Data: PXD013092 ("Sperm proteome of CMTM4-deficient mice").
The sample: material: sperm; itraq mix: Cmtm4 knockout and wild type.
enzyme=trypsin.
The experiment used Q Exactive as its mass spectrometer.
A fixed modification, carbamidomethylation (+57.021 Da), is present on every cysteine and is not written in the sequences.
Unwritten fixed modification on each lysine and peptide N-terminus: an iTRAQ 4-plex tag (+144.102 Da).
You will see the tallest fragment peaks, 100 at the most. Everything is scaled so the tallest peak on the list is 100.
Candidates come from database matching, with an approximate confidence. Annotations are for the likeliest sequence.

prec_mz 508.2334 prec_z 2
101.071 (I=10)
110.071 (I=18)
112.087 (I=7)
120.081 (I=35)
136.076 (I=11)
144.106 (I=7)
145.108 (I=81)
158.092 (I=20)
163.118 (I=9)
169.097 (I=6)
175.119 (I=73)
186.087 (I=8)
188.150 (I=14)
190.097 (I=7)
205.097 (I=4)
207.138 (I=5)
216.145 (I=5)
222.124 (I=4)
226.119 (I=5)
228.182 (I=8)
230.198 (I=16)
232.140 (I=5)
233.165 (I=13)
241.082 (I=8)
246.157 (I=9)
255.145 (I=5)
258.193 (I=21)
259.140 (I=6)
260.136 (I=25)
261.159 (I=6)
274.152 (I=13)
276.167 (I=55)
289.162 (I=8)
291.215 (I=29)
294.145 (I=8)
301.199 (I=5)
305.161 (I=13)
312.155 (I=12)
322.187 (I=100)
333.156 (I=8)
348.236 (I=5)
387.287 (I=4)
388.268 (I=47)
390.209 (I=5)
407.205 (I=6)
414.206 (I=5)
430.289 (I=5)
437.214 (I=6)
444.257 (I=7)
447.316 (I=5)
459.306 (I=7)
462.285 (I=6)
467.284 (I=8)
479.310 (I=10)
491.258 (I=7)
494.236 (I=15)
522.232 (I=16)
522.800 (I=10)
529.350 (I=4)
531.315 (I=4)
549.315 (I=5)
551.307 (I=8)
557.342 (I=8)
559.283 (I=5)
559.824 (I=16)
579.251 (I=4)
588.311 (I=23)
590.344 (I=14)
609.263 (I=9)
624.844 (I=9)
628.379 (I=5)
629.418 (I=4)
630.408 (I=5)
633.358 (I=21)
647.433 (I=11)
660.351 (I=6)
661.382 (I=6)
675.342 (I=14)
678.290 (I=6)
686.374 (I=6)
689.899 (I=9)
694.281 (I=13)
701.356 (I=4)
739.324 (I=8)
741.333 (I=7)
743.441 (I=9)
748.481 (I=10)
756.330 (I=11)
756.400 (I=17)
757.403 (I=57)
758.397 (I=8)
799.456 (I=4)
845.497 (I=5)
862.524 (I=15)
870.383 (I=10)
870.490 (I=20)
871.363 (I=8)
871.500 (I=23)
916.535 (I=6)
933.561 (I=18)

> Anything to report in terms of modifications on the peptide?
Yes. Present: deamidation on N3.

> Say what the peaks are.
imm R-NH3 = 112.087; imm F = 120.081; cleaved tag = 145.108; y1-NH3 = 158.092; y1 = 175.119; a1 = 232.140; b1 = 260.136; y2-NH3 = 305.161; y2 = 322.187; b2 = 407.205; y3 = 437.214; y4 = 494.236; b3 = 522.232; b4 = 579.251; y5 = 609.263; b5 = 694.281; y6 = 756.330

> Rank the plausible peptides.
DFN[+0.9840]GDFR, 99%

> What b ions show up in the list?
b1, b2, b3, b4 and b5.

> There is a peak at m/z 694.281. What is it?
The signal at m/z 694.281 corresponds to b5, namely the first 5 residues (DFNGD), charge 1+.